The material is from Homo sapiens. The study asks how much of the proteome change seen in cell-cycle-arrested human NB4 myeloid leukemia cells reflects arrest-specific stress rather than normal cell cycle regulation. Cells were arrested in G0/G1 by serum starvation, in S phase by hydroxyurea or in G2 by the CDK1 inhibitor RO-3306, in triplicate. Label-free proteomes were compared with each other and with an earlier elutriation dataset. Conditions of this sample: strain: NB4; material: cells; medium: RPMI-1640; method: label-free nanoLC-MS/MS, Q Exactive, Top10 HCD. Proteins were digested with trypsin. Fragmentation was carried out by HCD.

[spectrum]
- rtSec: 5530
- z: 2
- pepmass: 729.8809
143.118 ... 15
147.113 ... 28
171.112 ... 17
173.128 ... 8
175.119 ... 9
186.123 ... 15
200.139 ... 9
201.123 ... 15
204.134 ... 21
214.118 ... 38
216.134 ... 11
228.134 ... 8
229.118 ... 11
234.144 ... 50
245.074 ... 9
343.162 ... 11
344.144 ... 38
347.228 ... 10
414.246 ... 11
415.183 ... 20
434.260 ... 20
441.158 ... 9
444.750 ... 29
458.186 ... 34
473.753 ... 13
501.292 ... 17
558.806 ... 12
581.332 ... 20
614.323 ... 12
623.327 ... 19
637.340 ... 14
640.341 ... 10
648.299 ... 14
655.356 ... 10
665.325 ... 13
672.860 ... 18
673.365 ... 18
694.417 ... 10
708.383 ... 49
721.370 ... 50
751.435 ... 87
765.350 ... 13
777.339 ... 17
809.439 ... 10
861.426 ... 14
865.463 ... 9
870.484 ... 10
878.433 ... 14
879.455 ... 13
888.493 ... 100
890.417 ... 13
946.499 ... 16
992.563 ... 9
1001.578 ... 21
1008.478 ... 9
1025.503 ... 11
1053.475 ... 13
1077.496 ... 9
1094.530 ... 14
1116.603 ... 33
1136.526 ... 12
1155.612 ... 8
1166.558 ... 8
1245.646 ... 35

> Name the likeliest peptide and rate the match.
(+43.01)-AVEDIHGLFSLSK
Conf.: secure
Close rivals: none

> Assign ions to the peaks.
147.11  y1
234.14  y2
347.23  y3
434.26  y4
581.33  y5
694.42  y6
751.44  y7
888.49  y8
444.75  y8^2
1001.58  y9
501.29  y9^2
1116.60  y10
558.81  y10^2
1245.65  y11
623.33  y11^2
672.86  y12^2
214.12  b2
343.16  b3
458.19  b4
765.35  b7
878.43  b8
1025.50  b9
216.13  y2-H2O
870.48  y8-H2O
614.32  y11-H2O^2
1094.53  b10-H2O
186.12  a2
721.37  precursor-NH3^2
143.12  int GL-CO
171.11  int GL
173.13  int SL-CO
201.12  int SL
229.12  int VE
344.14  int VED
673.37  y12^2 M+1

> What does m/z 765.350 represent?
The peak at m/z 765.350 is the ion b7, which here means the first 7 residues (AVEDIHG), charge 1+.

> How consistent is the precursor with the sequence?
Error in ppm: -2.9 (calculated m/z 729.8830).

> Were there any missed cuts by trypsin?
No.

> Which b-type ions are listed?
b2, b3, b4, b7, b8 and b9.